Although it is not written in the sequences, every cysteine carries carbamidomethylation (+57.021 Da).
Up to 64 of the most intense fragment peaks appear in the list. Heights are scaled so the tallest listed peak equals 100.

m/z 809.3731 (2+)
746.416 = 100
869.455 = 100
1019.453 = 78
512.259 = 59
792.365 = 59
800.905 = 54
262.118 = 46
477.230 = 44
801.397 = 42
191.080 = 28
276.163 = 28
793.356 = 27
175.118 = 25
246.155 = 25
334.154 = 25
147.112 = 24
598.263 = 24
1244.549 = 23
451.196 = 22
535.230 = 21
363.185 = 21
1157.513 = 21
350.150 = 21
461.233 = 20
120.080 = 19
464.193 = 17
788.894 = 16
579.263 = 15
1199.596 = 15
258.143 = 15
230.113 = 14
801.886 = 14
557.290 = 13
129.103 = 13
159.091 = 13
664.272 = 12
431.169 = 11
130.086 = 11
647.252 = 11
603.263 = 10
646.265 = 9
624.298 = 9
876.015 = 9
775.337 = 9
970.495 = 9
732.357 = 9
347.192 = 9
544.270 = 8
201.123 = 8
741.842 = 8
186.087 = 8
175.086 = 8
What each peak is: 120.080: F immonium; 175.118: y1; 246.155: y2; 262.118: b2; 512.259: y4; 1019.453: y9
Interpretation: FNLSHGTYADHEAR
Probability correct: 90%
Formula: C70H100N22O23; Backbone bonds with an ion: 5 of 13; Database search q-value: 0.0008; Observed mass: 1616.732 Da

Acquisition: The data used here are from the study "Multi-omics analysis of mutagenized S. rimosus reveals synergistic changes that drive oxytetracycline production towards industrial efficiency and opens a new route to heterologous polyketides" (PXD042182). Species: Streptomyces rimosus subsp. rimosus. Conditions of this sample: material: cells. Proteins were cut into peptides with trypsin. Measurements were performed with Q Exactive HF as the instrument. The peak lists were processed by MaxQuant, which moves fragments of known charge to their 1+ m/z.